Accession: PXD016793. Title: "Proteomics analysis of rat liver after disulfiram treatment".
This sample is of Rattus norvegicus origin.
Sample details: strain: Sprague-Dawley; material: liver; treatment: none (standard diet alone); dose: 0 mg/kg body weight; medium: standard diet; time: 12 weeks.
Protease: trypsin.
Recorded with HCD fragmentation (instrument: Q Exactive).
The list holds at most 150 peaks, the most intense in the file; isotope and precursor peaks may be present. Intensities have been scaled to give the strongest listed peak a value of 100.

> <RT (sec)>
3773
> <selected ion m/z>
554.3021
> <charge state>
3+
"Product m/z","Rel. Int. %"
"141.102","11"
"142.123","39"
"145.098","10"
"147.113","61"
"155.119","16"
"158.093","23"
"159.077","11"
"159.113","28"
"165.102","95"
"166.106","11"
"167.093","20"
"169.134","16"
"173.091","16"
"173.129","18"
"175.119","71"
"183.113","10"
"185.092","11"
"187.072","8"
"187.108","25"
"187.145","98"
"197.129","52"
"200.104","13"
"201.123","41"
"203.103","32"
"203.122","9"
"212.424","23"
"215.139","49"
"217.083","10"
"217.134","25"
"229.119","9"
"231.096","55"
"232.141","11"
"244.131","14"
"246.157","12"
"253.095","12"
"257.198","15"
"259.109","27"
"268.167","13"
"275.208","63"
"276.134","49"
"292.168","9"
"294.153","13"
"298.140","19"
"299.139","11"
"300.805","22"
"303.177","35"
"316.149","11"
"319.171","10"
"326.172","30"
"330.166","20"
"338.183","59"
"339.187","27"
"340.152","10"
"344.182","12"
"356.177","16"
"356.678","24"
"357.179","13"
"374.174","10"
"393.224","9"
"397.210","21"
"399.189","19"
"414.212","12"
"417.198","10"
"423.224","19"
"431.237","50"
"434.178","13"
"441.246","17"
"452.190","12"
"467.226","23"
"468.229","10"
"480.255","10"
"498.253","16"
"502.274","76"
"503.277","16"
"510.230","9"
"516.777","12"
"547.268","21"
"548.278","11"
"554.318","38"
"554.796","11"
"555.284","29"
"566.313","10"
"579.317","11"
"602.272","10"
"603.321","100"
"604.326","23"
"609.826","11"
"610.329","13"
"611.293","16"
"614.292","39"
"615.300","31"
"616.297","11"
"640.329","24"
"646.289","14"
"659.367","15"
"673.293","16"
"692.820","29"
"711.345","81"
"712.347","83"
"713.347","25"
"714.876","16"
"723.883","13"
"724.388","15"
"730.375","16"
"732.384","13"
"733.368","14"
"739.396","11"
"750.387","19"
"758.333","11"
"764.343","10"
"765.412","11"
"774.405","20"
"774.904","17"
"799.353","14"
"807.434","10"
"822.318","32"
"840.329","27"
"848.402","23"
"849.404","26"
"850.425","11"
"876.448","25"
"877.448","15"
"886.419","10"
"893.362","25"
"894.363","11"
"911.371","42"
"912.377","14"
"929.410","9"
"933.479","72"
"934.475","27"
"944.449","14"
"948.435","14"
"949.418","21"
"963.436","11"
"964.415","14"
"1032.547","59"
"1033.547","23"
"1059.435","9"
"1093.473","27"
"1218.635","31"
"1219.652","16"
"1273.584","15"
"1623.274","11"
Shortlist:
#1 ITEVSVVGHVSYDKK [0.99]
Calculated monoisotopic mass: 1659.8832 Da
Precursor error: +0.8 ppm
Cleavages seen: 11 of 14
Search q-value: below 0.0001
Protein match: Apolipoprotein B-100 (Apob, Q7TMA5)
Annotation:
y1 147.11
y3-NH3^2 187.11
a2 187.15
b2-H2O 197.13
b2 215.14
y2-H2O 257.20
y2 275.21
int. EVS-H2O 298.14
int. EVS 316.15
b3-H2O 326.17
int. TEV 330.17
b3 344.18
int. VVGH 393.22
int. TEVS 417.20
y9^2 516.78
y10^2 566.31
y11^2 609.83
y11^2 M+1 610.33
y5 640.33
y12^2 659.37
y13-H2O^2 714.88
y13^2 723.88
y13^2 M+1 724.39
y6 739.40
y14^2 774.41
y14^2 M+1 774.90
y8 933.48
y8 M+1 934.48
y9 1032.55
y9 M+1 1033.55